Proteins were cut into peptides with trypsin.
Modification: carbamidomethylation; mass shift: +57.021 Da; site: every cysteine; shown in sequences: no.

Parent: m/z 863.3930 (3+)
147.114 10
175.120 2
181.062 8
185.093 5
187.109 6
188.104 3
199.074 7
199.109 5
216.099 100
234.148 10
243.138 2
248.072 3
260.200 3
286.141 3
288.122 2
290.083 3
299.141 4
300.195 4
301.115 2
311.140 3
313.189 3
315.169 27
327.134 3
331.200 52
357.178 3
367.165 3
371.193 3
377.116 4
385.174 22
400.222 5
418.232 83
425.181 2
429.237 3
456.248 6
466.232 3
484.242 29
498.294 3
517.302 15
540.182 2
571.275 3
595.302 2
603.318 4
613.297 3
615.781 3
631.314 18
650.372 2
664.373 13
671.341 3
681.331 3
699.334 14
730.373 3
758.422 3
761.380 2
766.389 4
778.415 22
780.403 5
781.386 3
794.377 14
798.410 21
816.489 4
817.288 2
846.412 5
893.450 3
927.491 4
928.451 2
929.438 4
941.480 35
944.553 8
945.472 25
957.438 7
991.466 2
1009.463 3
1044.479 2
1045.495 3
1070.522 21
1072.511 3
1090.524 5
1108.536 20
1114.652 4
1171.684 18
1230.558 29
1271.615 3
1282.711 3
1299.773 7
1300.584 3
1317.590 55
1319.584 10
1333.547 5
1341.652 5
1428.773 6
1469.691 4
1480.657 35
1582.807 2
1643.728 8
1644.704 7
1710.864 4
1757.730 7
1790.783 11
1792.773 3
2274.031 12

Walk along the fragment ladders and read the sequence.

Precursor m/z = 863.3930, charge = 3+, neutral mass = 2587.157 Da.

y series read C-terminus first; origin at water plus a proton (19.018):
y1 147.114: +128.096 = K
y2 234.148: +87.034 = S
y3 331.200: +97.052 = P
y4 418.232: +87.032 = S
y5 517.302: +99.070 = V
y6 664.373: +147.071 = F
y7 778.415: +114.042 = N
y8 941.480: +163.065 = Y
y9 1070.522: +129.042 = E
y10 1230.558: +160.036 = C(+57.02)
y11 1317.590: +87.032 = S
y12 1480.657: +163.067 = Y
y13 1643.728: +163.071 = Y
y14 1790.783: +147.055 = F
y 2274.031: +483.248 = unidentified residues
Step from the last y ion to MH+: 314.13 = a gap that could be Q + W

b ions read from the N-terminal end; the starting point is a proton (1.007):
b2 216.099: +215.092 = a gap that could be N + T, or Q + S
b3 315.169: +99.070 = V
b 699.334: +384.165 = unidentified residues
b 798.410: +99.076 = V
b 945.472: +147.062 = F
b 1108.536: +163.064 = Y
b 1271.615: +163.079 = Y

Combined: <gap 215.092>V<gap 384.165>VFYYSCEYNFVSPSK. These steps give only the mass of each gap.

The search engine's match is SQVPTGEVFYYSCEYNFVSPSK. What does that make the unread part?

SQ weighs 215.091, for the gap of 215.092.
PTGE weighs 384.164, for the gap of 384.165.
Its calculated mass is 2587.158 Da, and the precursor gives 2587.157.

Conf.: high, 99%
Peak identities: 147.114 is y(1) | 234.148 is y(2) | 331.200 is y(3) | 418.232 is y(4) | 517.302 is y(5) | 664.373 is y(6) | 778.415 is y(7) | 941.480 is y(8) | 1070.522 is y(9) | 1230.558 is y(10) | 615.781 is y(10)^2+ | 1317.590 is y(11) | 1480.657 is y(12) | 1643.728 is y(13) | 1790.783 is y(14) | 2274.031 is y(19) | 216.099 is b(2) | 315.169 is b(3) | 699.334 is b(7) | 798.410 is b(8) | 945.472 is b(9) | 1108.536 is b(10) | 1271.615 is b(11) | 313.189 is y(3)-H2O | 400.222 is y(4)-H2O | 761.380 is y(7)-NH3 | 199.074 is b(2)-NH3 | 681.331 is b(7)-H2O | 780.403 is b(8)-H2O | 781.386 is b(8)-NH3 | 928.451 is b(9)-NH3 | 1090.524 is b(10)-H2O | 1792.773 is b(15)-H2O | 188.104 is a(2) | 671.341 is a(7) | 185.093 is SP internal | 187.109 is VS internal | 199.109 is PT internal | 248.072 is SC internal | 286.141 is GEV internal | 288.122 is TGE internal | 290.083 is CE internal | 299.141 is YY-CO internal | 311.140 is FY internal | 327.134 is YY internal | 371.193 is VSPS internal | 377.116 is SCE internal | 385.174 is PTGE internal | 484.242 is PTGEV internal | 540.182 is YSCE internal | 631.314 is PTGEVF internal